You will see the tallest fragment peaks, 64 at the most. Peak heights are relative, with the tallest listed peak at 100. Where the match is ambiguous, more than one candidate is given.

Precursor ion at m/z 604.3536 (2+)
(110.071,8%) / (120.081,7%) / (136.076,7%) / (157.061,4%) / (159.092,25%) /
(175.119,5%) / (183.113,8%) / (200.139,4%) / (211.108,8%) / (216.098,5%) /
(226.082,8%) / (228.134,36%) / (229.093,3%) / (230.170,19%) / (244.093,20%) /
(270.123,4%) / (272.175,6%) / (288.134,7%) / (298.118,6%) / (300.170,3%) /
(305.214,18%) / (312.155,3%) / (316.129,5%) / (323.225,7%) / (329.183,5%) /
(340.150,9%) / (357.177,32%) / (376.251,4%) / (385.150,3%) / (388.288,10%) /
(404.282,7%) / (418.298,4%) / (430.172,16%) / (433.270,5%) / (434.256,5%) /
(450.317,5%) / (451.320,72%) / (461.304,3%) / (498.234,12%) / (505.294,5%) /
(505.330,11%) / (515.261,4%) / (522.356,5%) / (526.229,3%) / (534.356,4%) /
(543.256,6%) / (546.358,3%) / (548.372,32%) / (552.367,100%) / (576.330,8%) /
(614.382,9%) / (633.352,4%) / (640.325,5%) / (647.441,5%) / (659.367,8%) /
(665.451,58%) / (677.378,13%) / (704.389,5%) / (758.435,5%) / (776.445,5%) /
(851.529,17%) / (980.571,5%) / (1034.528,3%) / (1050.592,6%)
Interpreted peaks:
ion	m/z
y1 +K[TMTpro]	451.320
y2 +T	552.367
y3 +L	665.451
y4 +W	851.529
y5 +E	980.571
b2 +IN	228.134
b3 +E	357.177
b4 +W	543.256
y2-H2O	534.356
y3-H2O	647.441
b2-NH3	211.108
b3-NH3	340.150
b4-NH3	526.229
a2	200.139
a3	329.183
a4	515.261
int NE-CO	216.098
int NE-H2O	226.082
int NE	244.093
int WL-CO	272.175
int EW-CO	288.134
int EW-H2O	298.118
int WL	300.170
int EW	316.129
int NEW	430.172
immonium W	159.092
whole tag	305.214
First choice: INEWLTK[TMTpro]
Match probability: 98%
Formula: C50[13C]7H91N11[15N]2O15; Monoisotopic mass: 1206.6933 Da; Precursor mass error: -0.6 ppm; Bonds covered: 5 of 6; Protein match: Caldesmon 1 (Cald1, E9QA15)

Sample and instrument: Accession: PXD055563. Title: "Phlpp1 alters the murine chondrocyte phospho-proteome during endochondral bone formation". Sample source (organism): Mus musculus. Conditions of this sample: material: chondrocytes; extract: total protein (unenriched); fraction: 06. Peptides were produced with trypsin as the protease. Spectra from Orbitrap Fusion Lumos.